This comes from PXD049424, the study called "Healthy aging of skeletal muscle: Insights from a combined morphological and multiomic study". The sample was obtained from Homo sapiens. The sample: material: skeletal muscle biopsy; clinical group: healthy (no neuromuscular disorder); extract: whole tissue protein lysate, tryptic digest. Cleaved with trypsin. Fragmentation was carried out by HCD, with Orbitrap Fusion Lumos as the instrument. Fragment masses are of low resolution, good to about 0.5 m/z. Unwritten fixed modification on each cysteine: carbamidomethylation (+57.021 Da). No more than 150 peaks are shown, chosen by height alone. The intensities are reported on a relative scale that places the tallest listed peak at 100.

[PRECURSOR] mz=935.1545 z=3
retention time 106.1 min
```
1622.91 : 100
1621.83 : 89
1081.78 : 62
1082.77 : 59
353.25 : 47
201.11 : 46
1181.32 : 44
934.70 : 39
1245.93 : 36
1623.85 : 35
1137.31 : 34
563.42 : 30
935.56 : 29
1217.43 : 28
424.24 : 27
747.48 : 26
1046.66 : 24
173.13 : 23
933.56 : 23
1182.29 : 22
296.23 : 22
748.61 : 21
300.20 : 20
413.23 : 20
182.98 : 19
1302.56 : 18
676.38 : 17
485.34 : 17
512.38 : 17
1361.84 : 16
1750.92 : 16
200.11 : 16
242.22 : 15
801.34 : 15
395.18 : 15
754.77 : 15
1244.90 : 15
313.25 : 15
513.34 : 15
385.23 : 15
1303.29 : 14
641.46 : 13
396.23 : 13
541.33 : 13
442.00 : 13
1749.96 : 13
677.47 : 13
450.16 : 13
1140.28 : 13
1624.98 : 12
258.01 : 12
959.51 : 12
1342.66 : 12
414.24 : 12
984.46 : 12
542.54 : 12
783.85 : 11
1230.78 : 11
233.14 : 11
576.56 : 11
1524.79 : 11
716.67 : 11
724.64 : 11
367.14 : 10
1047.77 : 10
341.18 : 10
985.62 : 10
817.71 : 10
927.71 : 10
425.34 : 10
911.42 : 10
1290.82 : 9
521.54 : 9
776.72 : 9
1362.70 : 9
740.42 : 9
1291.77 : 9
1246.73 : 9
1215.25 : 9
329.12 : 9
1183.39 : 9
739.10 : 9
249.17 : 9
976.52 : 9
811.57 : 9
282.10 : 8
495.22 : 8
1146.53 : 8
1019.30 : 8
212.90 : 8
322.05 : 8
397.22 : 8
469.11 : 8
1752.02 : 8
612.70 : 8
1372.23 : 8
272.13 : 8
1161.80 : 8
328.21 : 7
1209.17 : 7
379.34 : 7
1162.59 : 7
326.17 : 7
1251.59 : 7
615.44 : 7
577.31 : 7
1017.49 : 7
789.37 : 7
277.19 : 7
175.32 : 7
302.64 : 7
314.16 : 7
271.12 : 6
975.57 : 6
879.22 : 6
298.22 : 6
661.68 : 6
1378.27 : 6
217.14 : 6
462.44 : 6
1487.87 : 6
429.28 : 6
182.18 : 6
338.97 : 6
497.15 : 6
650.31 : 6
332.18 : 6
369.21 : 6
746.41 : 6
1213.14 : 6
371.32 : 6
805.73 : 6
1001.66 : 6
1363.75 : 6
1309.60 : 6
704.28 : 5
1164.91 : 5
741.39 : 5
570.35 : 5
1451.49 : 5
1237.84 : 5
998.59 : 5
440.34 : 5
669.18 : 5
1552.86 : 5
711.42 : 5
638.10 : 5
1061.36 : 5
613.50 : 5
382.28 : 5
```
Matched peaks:
m/z 450.16: y3 +FQR
m/z 563.42: y4 +L
m/z 676.38: y5 +L
m/z 747.48: y6 +A
m/z 1046.66: y8 +IW
m/z 1161.80: y9 +D
m/z 1290.82: y10 +E
m/z 1361.84: y11 +A
m/z 1524.79: y12 +Y
m/z 1621.83: y13 +P
m/z 1749.96: y14 +K
m/z 975.57: y16^2 +SL
m/z 1081.78: y18^2 +PD
m/z 1181.32: y20^2 +AQ
m/z 201.11: b2 +EA
m/z 371.32: b4 +LG
m/z 641.46: b7 +AAQ
m/z 296.23: b3-18
m/z 353.25: b4-18
m/z 424.24: b5-18
m/z 495.22: b6-18
m/z 173.13: a2
m/z 485.34: a6
m/z 811.57: y13^2 or y21^3
m/z 425.34: b5-18 M+1
m/z 1047.77: y8 M+1
m/z 1291.77: y10 M+1
m/z 1362.70: y11 M+1
m/z 1622.91: y13 M+1
m/z 1750.92: y14 M+1
Leading candidate: EALGAAQPDSLKPYAEDIWALLFQR via the M+1 peak
Conf.: 85%
Alternatives: EALGAAQ(+0.98)PDSLKPYAEDIWALLFQR 5%
The 1 Da shift has two readings: isotope or deamidation.
PTMs: none; Elemental formula: C129H196N32O38; Calculated monoisotopic mass: 2801.4388 Da; Explained intensity: 36%; Bonds covered: 16 of 24; From protein: Cullin-associated NEDD8-dissociated protein 2 (CAND2, O75155); Observed mass: 2802.442 Da (M+1 peak); Residues whose order the peaks leave open: E1-A2, L3-G4, A6-Q7, P8-D9, S10-L11, I18-W19, F23-R25